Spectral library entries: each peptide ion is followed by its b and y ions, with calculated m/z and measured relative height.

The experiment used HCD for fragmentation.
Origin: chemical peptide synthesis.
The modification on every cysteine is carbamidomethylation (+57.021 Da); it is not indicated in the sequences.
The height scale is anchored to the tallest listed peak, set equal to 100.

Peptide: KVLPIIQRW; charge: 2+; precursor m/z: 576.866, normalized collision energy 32
205.10 2 y1
228.17 4 b2
341.25 14 b3
361.20 1 y2
406.74 13 y6++
438.31 1 b4
463.28 6 y7++
474.82 1 b8++
489.26 4 y3
551.39 1 b5
602.34 8 y4
664.48 1 b6
715.42 7 y5
812.48 100 y6
925.56 37 y7
1024.63 13 y8

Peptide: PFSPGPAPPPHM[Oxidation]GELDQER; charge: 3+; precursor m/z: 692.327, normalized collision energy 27
175.12 4 y1
245.13 45 b2
304.16 1 y2
332.16 70 b3
429.21 2 b4
432.22 9 y3
486.23 5 b5
497.22 2 y8++
541.77 3 b11++
547.25 1 y4
565.75 1 y9++
614.27 5 y10++
615.29 3 b12++
654.32 11 b7
660.33 4 y5
662.80 10 y11++
711.33 87 y12++
746.85 4 y13++
751.38 2 b8
764.87 1 b15++
789.37 2 y6
795.37 15 y14++
822.38 1 b16++
823.88 21 y15++
846.40 8 y7
872.41 100 y16++
915.93 38 y17++
989.46 7 y18++
993.43 8 y8
1082.54 2 b11
1130.49 2 y9
1227.54 4 y10
1324.59 3 y11
1421.65 5 y12

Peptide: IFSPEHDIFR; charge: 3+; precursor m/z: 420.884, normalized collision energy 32
175.12 23 y1
261.16 9 b2
322.19 13 y2
344.18 78 y5++
408.70 11 y6++
413.69 12 b7++
435.27 40 y3
457.23 100 y7++
500.75 50 y8++
550.30 54 y4
574.28 3 y9++
574.29 3 b5
687.36 73 y5
816.40 39 y6
826.37 6 b7
913.45 35 y7
1000.48 3 y8